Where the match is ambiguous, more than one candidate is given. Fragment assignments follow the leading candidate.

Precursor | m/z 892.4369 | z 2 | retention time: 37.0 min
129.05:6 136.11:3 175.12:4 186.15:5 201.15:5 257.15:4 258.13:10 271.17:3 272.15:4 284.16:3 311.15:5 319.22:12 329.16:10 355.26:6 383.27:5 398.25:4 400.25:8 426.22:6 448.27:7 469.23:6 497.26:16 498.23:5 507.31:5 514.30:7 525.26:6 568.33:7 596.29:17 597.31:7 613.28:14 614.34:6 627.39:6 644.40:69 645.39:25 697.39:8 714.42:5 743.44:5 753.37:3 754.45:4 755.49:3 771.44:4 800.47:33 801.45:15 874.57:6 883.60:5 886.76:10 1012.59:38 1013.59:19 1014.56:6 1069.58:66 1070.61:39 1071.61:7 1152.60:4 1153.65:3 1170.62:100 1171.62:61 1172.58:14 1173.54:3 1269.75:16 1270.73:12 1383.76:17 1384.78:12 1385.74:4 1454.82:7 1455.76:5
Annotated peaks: b2 at 129.05; y1 at 175.12; b3 at 258.13; b4-H2O at 311.15; y3 at 319.22; b4 at 329.16; b5 at 400.25; y4 at 448.27; b6-NH3 at 497.26; b6-NH3 iso1 at 498.23; b6 at 514.30; b7-NH3 at 596.29; b7-NH3 iso1 at 597.31; b7 at 613.28; b7 iso1 at 614.34; y6-NH3 at 627.39; y6 at 644.40; y6 iso1 at 645.39; b8-NH3 at 697.39; b8 at 714.42; y7 at 743.44; b9-H2O at 753.37; b9 at 771.44; y8 at 800.47; y8 iso1 at 801.45; y10 at 1012.59; y10 iso1 at 1013.59; y11 at 1069.58; y11 iso1 at 1070.61; y12-H2O at 1152.60; y12 at 1170.62; y12 iso1 at 1171.62; y13 at 1269.75; y13 iso1 at 1270.73; y14 at 1383.76; y14 iso1 at 1384.78; y15 at 1454.82; y15 iso1 at 1455.76
Interpretation: GAEAANVTGPDGVPVEGSR with an M+1 precursor (fairly high, 90%); else GDQVPM(+15.99)NPSQSLLPER (very low, 5%)
More than one peptide fits the precursor and some of the fragments.
Mods: none
Cleavages seen: 14 of 18
Observed mass: 1782.859 Da (M+1 peak)
Stretches of unproven order: G1-A2, P10-D11, P14-V15, G17-S18

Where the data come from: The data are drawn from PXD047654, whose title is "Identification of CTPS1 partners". Species: Homo sapiens. Sample conditions: strain: HEK293T; material: cells; extract: GFP-Trap immunoprecipitate, on-bead tryptic digest. Enzyme: trypsin. Tandem mass spectra were obtained on Orbitrap Fusion by means of HCD fragmentation. Expect fragment mass errors of up to 0.5 m/z.